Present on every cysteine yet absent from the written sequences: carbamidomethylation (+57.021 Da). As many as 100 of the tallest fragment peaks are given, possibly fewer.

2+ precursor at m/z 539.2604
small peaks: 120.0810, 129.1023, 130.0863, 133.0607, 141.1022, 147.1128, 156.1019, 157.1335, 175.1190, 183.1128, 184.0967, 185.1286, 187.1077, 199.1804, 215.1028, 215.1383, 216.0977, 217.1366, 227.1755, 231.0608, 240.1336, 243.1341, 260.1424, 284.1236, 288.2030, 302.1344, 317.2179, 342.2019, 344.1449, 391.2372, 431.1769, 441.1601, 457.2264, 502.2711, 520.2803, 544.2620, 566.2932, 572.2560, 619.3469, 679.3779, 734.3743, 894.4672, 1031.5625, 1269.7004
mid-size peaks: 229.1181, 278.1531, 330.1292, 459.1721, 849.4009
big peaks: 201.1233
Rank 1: DIDDVEIMK - very high
Mods: none
Monoisotopic mass: 1076.5060 Da
Mass error: +0.3 ppm
Explained intensity: 76%
Cleavages seen: 7 of 8
Neutral mass: 1076.506 Da
Order not shown by the fragments: D1-I2
Interpreted peaks:
y1: 147.1128
y2: 278.1531
y3: 391.2372
y4: 520.2803
y5: 619.3469
y6: 734.3743
y7: 849.4009
b2: 229.1181
b3: 344.1449
b4: 459.1721
y1-H2O: 129.1023
y1-NH3: 130.0863
y2-H2O: 260.1424
y4-H2O: 502.2711
b4-H2O: 441.1601
a2: 201.1233
a4: 431.1769
internal DV-CO: 187.1077
internal DV: 215.1028
internal EI-CO: 215.1383
internal DD: 231.0608
internal EI: 243.1341
internal DDV: 330.1292
internal VEI: 342.2019
internal DVEI: 457.2264

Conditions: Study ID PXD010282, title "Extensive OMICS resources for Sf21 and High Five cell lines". Species listed for the study: Spodoptera frugiperda and Trichoplusia ni. Recorded for this sample: strain: Sf21; material: cells; extract: tryptic peptides, high pH reversed-phase prefractionated; method: MaxQuant Andromeda peak list, HCD FTMS. Proteolytic enzyme: trypsin. Fragment m/z values are singly charged equivalents where a charge could be assigned, and as recorded otherwise.